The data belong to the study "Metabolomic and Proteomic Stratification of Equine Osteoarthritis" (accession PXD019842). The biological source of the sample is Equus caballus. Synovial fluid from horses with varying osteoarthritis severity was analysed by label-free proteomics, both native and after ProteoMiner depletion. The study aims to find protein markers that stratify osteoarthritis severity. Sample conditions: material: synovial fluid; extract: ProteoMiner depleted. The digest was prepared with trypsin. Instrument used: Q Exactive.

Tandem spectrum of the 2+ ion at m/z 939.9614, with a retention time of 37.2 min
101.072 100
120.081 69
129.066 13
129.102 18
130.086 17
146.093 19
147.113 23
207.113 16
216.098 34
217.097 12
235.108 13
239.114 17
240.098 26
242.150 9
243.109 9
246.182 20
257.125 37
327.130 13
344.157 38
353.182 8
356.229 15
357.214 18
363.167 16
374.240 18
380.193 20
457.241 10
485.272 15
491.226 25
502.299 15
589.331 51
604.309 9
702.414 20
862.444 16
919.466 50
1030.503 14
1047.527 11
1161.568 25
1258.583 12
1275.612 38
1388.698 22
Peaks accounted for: y1 +K = 147.113, y2 +V = 246.182, y3 +Q = 374.240, y4 +Q = 502.299, y5 +S = 589.331, y6 +L = 702.414, y7 +C[+57.0215] = 862.444, y8 +G = 919.466, y9 +Q = 1047.527, y10 +N = 1161.568, y11 +N = 1275.612, y12 +L = 1388.698, b2 +FS = 235.108, b3 +Q = 363.167, b4 +Q = 491.226, b5 +L = 604.309, y1-H2O = 129.102, y1-NH3 = 130.086, y3-H2O = 356.229, y3-NH3 = 357.214, y4-NH3 = 485.272, y9-NH3 = 1030.503, y11-NH3 = 1258.583, b2-H2O = 217.097, a2 = 207.113, SQ internal = 216.098, QL internal = 242.150, NQ internal = 243.109, QQ internal = 257.125, SQQ internal = 344.157, SQQL internal = 457.241, immonium Q = 101.072, immonium F = 120.081
Top hit: FSQQLNNQGC[+57.0215]LSQQVK - firm
Formula: C78H127N25O27S
Calculated mass: 1877.9054 Da
Mass error: +1.5 ppm
Protein: Alpha-2-macroglobulin (A2M, F6RI47)
Location: 290-305
Protein's organism: Equus caballus
Observed mass: 1877.908 Da